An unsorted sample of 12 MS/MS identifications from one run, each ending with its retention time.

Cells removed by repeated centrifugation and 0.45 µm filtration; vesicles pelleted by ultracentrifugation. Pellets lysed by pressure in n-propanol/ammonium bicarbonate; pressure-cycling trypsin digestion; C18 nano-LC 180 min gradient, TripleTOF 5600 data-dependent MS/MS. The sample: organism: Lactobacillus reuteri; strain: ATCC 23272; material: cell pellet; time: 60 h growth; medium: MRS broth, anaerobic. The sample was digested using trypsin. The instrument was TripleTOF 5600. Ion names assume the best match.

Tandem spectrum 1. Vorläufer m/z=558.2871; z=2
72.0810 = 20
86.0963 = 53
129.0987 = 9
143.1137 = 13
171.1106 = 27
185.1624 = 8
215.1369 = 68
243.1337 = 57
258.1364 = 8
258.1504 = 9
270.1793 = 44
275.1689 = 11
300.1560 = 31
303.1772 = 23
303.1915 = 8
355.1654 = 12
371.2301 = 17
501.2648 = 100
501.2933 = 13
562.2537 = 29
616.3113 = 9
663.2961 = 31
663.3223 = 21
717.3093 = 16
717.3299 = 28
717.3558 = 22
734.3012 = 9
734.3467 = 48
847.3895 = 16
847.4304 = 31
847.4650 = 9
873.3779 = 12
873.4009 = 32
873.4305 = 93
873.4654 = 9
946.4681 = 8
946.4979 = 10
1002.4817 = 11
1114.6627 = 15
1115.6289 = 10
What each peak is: {"275.1689": "y2", "501.2648": "y4", "616.3113": "y5", "717.3299": "y6", "873.4305": "y8", "1002.4817": "y9", "243.1337": "b2", "300.1560": "b3", "129.0987": "y1-H2O", "258.1504": "y2-NH3", "215.1369": "a2", "355.1654": "int. PEQ", "72.0810": "imm V", "86.0963": "imm L/I"}
First choice: LEGVTDPEQK (0.99)
Probably co-isolated: AVVIATGSDQR [z=2] - b2 171.1106, b3 270.1793, y2 303.1772, y5 562.2537, y6 663.2961, y7 734.3467, y8 847.4304, y9 946.4979
RT (min): 46.8

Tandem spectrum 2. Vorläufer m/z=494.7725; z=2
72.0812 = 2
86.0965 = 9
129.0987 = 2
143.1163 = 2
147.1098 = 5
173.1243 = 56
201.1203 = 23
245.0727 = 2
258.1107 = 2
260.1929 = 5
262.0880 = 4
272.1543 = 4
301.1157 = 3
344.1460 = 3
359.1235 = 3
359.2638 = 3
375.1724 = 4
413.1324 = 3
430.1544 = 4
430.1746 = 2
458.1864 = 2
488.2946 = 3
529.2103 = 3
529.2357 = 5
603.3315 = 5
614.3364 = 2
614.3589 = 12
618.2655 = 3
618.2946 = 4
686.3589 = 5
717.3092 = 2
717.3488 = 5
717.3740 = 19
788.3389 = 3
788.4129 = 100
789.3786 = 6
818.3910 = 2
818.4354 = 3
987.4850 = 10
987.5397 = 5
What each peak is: {"147.1098": "y1", "260.1929": "y2", "359.2638": "y3", "488.2946": "y4", "603.3315": "y5", "717.3740": "y6", "788.4129": "y7", "201.1203": "b2", "272.1543": "b3", "129.0987": "y1-H2O", "173.1243": "a2", "245.0727": "int. DE", "344.1460": "int. DEV", "430.1544": "int. ANDE", "458.1864": "int. NDEV", "72.0812": "imm V", "86.0965": "imm L/I"}
First choice: SLANDEVIK (0.99)
RT (min): 52.0

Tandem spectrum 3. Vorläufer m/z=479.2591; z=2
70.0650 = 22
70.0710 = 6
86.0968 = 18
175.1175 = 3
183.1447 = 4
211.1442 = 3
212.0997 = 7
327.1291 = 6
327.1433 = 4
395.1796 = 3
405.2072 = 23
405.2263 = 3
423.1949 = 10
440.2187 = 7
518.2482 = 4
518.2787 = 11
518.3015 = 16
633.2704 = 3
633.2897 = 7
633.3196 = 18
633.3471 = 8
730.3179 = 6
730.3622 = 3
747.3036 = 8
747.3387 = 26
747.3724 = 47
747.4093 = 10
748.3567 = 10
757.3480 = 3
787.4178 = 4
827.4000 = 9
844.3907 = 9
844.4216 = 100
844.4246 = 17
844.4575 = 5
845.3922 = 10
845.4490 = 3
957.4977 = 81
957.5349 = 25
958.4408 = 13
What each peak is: {"175.1175": "y1", "405.2072": "y3", "518.3015": "y4", "633.3196": "y5", "747.3724": "y6", "844.4216": "y7", "211.1442": "b2", "440.2187": "b4", "730.3179": "y6-NH3", "827.4000": "y7-NH3", "423.1949": "b4-NH3", "183.1447": "a2", "957.4977": "parent", "212.0997": "int. PN", "327.1291": "int. PND", "70.0650": "imm P", "86.0968": "imm L/I"}
First choice: LPNDITER (0.99)
RT (min): 48.6

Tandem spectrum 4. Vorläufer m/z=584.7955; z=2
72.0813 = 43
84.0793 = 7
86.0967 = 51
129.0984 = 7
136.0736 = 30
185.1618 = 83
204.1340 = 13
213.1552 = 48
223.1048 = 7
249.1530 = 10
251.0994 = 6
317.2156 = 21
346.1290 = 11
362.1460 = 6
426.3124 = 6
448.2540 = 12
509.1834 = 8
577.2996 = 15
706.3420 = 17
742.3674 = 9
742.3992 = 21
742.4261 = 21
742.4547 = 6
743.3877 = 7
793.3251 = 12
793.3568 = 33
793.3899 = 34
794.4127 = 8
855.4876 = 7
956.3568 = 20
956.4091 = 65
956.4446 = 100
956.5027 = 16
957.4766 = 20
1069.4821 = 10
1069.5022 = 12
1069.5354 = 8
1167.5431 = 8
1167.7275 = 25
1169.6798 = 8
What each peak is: {"204.1340": "y2", "317.2156": "y3", "448.2540": "y4", "577.2996": "y5", "706.3420": "y6", "793.3899": "y7", "956.4446": "y8", "1069.5354": "y9", "213.1552": "b2", "129.0984": "y1-H2O", "185.1618": "a2", "223.1048": "int. YS-CO", "251.0994": "int. YS", "346.1290": "int. SEE", "509.1834": "int. YSEE", "72.0813": "imm V", "84.0793": "imm K-NH3", "86.0967": "imm L/I", "136.0736": "imm Y"}
First choice: VLYSEEMLGK (0.99)
RT (min): 60.5

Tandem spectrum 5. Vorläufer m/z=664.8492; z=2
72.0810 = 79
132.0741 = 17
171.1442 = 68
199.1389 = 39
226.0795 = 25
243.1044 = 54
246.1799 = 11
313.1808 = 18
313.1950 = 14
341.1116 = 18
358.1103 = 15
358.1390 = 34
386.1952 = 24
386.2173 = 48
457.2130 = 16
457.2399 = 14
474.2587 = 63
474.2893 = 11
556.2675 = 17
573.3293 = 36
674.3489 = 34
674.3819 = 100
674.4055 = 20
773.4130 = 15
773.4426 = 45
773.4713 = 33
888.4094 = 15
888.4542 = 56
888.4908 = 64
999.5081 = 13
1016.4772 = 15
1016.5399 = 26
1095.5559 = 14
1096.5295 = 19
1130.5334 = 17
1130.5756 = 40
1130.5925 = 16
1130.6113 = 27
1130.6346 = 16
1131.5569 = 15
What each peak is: {"246.1799": "y2", "474.2587": "y4", "573.3293": "y5", "674.3819": "y6", "773.4426": "y7", "888.4908": "y8", "1016.5399": "y9", "1130.5756": "y10", "199.1389": "b2", "313.1808": "b3", "556.2675": "b5", "457.2399": "y4-NH3", "999.5081": "y9-NH3", "171.1442": "a2", "243.1044": "int. NQ", "72.0810": "imm V"}
First choice: VVNQDVTVNNVK (0.99)
RT (min): 46.9

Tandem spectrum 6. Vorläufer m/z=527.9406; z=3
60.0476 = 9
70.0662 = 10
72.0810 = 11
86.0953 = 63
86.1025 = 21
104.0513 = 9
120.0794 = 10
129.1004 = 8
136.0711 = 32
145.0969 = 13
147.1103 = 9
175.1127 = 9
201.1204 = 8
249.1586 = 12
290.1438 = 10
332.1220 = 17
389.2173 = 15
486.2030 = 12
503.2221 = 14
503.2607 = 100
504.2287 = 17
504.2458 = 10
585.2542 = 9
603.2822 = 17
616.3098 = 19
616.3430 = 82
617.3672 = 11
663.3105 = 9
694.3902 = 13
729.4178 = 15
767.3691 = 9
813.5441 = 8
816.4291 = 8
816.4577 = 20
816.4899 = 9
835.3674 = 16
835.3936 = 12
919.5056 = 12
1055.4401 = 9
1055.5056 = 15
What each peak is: {"175.1127": "y1", "290.1438": "y2", "389.2173": "y3", "503.2607": "y4", "616.3430": "y5", "729.4178": "y6", "816.4577": "y7", "504.2287": "b5", "603.2822": "b6", "486.2030": "b5-H2O", "585.2542": "b6-H2O", "835.3674": "b8-H2O", "145.0969": "a2", "201.1204": "int. SL", "72.0810": "imm V", "86.0953": "imm L/I", "104.0513": "imm M"}
First choice: TAMEAVYSLLNVDR (0.99)
RT (min): 79.7

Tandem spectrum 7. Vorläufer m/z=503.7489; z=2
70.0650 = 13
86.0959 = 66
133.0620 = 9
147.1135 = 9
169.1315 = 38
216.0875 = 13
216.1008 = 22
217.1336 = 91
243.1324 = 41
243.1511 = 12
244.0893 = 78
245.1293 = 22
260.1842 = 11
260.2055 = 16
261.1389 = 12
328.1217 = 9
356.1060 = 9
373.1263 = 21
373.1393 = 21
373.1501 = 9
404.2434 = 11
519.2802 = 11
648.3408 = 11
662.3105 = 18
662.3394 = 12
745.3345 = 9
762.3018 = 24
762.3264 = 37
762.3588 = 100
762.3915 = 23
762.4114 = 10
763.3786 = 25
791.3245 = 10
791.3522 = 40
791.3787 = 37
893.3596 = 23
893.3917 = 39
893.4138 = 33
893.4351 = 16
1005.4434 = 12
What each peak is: {"147.1135": "y1", "260.2055": "y2", "404.2434": "y4", "519.2802": "y5", "648.3408": "y6", "762.3588": "y7", "893.4138": "y8", "245.1293": "b2", "745.3345": "y7-NH3", "217.1336": "a2", "86.0959": "imm L/I"}
First choice: IMNEDSGLK (0.99)
RT (min): 47.3

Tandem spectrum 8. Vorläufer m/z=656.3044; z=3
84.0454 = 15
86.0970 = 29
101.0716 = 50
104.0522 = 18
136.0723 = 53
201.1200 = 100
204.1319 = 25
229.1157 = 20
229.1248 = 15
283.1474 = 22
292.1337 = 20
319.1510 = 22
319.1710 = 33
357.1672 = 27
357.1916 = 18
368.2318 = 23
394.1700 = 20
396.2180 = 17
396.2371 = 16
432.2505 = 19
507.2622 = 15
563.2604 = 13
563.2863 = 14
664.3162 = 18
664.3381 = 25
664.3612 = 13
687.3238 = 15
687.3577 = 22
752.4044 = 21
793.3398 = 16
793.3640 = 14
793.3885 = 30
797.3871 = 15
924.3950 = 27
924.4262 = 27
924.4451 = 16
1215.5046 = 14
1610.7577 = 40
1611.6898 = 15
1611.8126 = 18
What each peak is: {"204.1319": "y2", "319.1710": "y3", "432.2505": "y4", "563.2863": "y5", "664.3381": "y6", "793.3640": "y7", "924.4262": "y8", "1215.5046": "y10", "1610.7577": "y15", "229.1157": "b2", "357.1672": "b3", "752.4044": "b8", "797.3871": "y15-NH3²⁺", "201.1200": "a2", "292.1337": "int. YQ", "396.2180": "int. IQPG", "84.0454": "imm E-H2O", "86.0970": "imm L/I", "101.0716": "imm Q", "104.0522": "imm M"}
First choice: DIQPGAGLYQMETMLDGK (0.99)
RT (min): 77.9

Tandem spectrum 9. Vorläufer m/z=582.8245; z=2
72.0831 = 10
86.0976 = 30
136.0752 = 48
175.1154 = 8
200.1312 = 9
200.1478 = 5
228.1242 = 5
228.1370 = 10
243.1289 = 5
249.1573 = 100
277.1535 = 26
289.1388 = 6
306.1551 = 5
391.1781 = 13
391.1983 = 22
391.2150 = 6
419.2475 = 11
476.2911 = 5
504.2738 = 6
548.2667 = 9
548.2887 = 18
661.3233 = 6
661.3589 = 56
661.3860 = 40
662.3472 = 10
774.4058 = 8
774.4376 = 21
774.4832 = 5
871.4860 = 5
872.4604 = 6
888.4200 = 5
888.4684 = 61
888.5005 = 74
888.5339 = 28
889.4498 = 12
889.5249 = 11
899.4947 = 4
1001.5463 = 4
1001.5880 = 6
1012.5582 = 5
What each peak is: {"175.1154": "y1", "306.1551": "y2", "419.2475": "y3", "548.2887": "y4", "661.3589": "y5", "774.4376": "y6", "888.5005": "y7", "1001.5880": "y8", "277.1535": "b2", "391.1983": "b3", "504.2738": "b4", "289.1388": "y2-NH3", "871.4860": "y7-NH3", "249.1573": "a2", "476.2911": "a4", "228.1370": "int. IN", "243.1289": "int. IE", "86.0976": "imm L/I", "136.0752": "imm Y"}
First choice: YINIIEIMR (0.99)
RT (min): 81.3

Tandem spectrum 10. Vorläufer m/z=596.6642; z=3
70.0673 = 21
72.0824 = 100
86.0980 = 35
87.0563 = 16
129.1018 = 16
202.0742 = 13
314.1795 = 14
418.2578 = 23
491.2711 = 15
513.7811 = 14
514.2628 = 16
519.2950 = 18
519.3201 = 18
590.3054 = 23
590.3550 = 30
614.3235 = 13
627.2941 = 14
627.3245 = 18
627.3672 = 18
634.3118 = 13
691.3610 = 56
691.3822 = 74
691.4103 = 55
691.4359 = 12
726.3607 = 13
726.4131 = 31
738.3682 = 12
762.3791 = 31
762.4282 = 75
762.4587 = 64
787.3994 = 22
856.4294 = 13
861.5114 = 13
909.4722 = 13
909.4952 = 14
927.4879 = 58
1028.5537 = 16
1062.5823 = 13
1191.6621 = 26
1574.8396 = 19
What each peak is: {"418.2578": "y4", "519.3201": "y5", "590.3550": "y6", "691.4103": "y7", "762.4282": "y8", "861.5114": "y9", "1062.5823": "y11", "314.1795": "b3", "514.2628": "b5", "627.3672": "b6", "726.4131": "b7", "927.4879": "b9", "513.7811": "b10²⁺", "129.1018": "y1-H2O", "909.4722": "b9-H2O", "72.0824": "imm V", "86.0980": "imm L/I", "87.0563": "imm N"}
First choice: ANKAELVSNVATATGLTK (0.99)
RT (min): 164.6

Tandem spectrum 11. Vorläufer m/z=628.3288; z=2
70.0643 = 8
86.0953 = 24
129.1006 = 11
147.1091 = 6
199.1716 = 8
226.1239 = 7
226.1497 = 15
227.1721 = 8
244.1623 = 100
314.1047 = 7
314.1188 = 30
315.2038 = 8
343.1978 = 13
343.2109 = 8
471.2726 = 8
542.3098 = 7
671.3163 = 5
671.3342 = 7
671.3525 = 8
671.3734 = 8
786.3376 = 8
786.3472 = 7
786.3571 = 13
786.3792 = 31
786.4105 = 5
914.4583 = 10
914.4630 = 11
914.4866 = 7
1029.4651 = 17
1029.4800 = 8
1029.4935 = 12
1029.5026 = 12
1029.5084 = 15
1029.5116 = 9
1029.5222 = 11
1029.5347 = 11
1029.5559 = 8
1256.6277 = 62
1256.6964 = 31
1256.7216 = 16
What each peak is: {"343.2109": "y3", "471.2726": "y4", "542.3098": "y5", "671.3525": "y6", "786.3792": "y7", "914.4630": "y8", "1029.4935": "y9", "227.1721": "b2", "70.0643": "imm P", "86.0953": "imm L/I"}
First choice: ILDKDEAQPAR (0.99)
RT (min): 43.8

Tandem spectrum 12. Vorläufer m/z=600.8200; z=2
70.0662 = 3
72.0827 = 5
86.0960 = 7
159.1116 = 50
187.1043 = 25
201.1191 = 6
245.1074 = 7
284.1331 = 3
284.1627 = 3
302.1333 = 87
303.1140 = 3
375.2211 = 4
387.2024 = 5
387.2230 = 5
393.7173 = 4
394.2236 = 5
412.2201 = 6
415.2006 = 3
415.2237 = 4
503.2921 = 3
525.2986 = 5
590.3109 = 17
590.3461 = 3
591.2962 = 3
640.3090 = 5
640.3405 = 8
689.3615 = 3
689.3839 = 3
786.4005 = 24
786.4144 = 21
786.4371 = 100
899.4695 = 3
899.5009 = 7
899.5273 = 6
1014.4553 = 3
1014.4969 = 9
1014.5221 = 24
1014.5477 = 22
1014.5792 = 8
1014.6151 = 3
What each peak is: {"375.2211": "y3", "503.2921": "y4", "590.3109": "y5", "689.3839": "y6", "786.4371": "y7", "393.7173": "y7²⁺", "899.5273": "y8", "1014.5477": "y9", "187.1043": "b2", "302.1333": "b3", "415.2237": "b4", "245.1074": "y2-NH3", "284.1331": "b3-H2O", "159.1116": "a2", "387.2230": "a4", "284.1627": "int. PVS", "412.2201": "int. PVSQ", "525.2986": "int. PVSQL", "70.0662": "imm P", "72.0827": "imm V", "86.0960": "imm L/I"}
First choice: SVDLPVSQLDK (0.99)
RT (min): 60.8